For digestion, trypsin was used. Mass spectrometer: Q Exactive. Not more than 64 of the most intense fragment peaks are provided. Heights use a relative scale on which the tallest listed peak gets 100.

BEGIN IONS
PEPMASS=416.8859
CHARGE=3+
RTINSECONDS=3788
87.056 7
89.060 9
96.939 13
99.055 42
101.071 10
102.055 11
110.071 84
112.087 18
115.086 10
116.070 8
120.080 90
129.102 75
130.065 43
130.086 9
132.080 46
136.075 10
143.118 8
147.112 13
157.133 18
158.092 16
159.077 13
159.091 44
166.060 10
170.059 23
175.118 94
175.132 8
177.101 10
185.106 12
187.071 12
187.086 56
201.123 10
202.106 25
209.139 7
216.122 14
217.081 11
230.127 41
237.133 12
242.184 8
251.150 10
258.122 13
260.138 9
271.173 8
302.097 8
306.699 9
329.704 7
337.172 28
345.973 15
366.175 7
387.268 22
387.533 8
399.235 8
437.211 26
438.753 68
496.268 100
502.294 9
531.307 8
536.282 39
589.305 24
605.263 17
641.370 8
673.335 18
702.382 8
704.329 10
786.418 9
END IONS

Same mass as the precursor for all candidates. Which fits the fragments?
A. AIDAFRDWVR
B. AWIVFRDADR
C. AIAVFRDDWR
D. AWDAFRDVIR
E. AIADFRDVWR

Candidate D: AWDAFRDVIR. The matched b and y ions number 2 for A, 4 for B, 4 for C, 8 for D and 2 for E.

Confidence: 0.99
Matched peaks:
- 496.27: y8^2
- 175.12: y1
- 120.08: imm(F)
- 438.75: y7^2
- 159.09: imm(W)
- 230.13: a2
- 589.31: y9^2
- 387.27: y3
- 112.09: imm(R-NH3)
- 158.09: y1-NH3
- 258.12: b2
- 502.29: y4
- 641.37: y5-NH3
- 271.17: y2-NH3
- 329.70: y5^2